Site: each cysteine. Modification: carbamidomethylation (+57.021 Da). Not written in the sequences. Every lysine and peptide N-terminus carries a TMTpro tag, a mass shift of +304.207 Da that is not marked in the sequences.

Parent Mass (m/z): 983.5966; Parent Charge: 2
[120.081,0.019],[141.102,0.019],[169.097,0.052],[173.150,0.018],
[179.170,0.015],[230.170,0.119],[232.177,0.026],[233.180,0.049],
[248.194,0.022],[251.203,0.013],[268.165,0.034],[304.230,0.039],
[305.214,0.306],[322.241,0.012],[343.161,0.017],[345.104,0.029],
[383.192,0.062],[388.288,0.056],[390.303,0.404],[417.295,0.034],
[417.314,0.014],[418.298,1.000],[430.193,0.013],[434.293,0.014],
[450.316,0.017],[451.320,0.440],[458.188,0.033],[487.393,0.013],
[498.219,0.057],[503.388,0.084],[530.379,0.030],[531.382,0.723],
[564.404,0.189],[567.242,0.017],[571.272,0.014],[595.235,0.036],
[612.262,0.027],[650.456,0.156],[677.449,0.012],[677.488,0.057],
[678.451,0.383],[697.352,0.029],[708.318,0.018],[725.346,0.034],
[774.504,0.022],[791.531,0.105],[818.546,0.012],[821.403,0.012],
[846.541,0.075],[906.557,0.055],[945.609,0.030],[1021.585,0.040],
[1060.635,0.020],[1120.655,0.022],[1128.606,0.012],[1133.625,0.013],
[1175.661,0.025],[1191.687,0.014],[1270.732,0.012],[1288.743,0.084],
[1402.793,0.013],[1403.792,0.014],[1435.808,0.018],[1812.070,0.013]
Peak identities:
451.320: y1 +K
564.404: y2 +L
677.488: y3 +L
791.531: y4 +N
906.557: y5 +D
1021.585: y6 +D
1120.655: y7 +V
1191.687: y8 +A
1288.743: y9 +P
1435.808: y10 +F
418.298: b1 +L
531.382: b2 +L
678.451: b3 +F
846.541: b5 +PA
945.609: b6 +V
1060.635: b7 +D
1175.661: b8 +D
1402.793: b10 +NL
434.293: y1-17
774.504: y4-17
1270.732: y9-18
390.303: a1
503.388: a2
650.456: a3
818.546: a5
141.102: int. PA-28
169.097: int. PA
268.165: int. PAV
343.161: int. DNL
345.104: int. DDN
383.192: int. PAVD
458.188: int. DDNL
498.219: int. PAVDD
612.262: int. PAVDDN
120.081: imm F
305.214: whole tag
1403.792: b10 isotope
ID: LLFPAVDDNLLK (99%)
PTMs: only the fixed ones
Formula: C80[13C]14H154N16[15N]4O24
Monoisotopic mass: 1965.1796 Da
Precursor error: -0.5 ppm
Explained intensity: 87%
Cleavages seen: 11 of 11
Source protein: DNA topoisomerase 2 (Top2b, A0A8I5Y7L4)
Position in protein: 825-836
Stretches of unproven order: none

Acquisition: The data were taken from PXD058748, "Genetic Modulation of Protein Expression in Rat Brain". The sample was prepared from Rattus norvegicus. Proteins were subjected to digestion with trypsin. Setup: Orbitrap Fusion, HCD.